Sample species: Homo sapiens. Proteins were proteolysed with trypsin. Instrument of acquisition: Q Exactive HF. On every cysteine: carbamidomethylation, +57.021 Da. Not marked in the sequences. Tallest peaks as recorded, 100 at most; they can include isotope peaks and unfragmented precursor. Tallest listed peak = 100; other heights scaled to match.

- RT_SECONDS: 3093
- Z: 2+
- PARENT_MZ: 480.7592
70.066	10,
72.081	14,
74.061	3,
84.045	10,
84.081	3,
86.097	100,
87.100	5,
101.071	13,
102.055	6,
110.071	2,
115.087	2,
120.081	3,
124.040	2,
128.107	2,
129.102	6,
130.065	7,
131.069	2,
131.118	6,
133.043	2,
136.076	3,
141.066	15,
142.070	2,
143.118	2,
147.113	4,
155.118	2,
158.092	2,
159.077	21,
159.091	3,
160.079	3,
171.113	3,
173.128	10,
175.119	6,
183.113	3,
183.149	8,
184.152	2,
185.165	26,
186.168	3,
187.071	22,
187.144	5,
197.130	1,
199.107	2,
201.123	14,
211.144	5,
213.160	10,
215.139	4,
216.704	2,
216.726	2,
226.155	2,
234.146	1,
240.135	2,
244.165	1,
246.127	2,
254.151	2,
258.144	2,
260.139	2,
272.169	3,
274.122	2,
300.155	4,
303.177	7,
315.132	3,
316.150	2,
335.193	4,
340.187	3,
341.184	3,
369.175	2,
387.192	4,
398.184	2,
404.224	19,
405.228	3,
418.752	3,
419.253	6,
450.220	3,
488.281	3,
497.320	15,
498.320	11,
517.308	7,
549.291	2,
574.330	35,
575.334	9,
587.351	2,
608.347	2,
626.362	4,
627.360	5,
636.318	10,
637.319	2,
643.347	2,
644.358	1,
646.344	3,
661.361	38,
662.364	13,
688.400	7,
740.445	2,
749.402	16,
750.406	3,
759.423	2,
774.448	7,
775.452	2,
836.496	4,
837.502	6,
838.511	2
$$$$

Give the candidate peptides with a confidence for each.
ADLSGITGAR
Certainty: 0.99

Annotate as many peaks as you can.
{"86.10": "immonium L/I", "661.36": "y7+", "574.33": "y6+", "187.07": "b2+", "159.08": "a2+", "404.22": "y4+", "201.12": "int. LS", "662.36": "y7+ isotope", "173.13": "int. LS-CO", "575.33": "y6+ isotope", "517.31": "y5+", "774.45": "y8+", "303.18": "y3+", "175.12": "y1+", "87.10": "immonium L/I isotope", "187.14": "int. IT-CO", "387.19": "b4+", "300.16": "b3+", "215.14": "int. IT", "74.06": "immonium T", "183.11": "int. LS-H2O", "405.23": "y4+ isotope", "171.11": "int. GI", "160.08": "a2+ isotope", "258.14": "int. LSG", "143.12": "int. GI-CO", "369.18": "b4-H2O+", "643.35": "y7-H2O+", "316.15": "int. DLS", "775.45": "y8+ isotope", "158.09": "y1-NH3+", "240.14": "int. LSG-H2O", "197.13": "int. IT-H2O"}
Further peaks fit a co-eluting peptide: GEQWTPIEPKPR (3+, m/z 479.92): b3+ 315.13, y4+ 497.32, y5+ 626.36, y7+ 836.50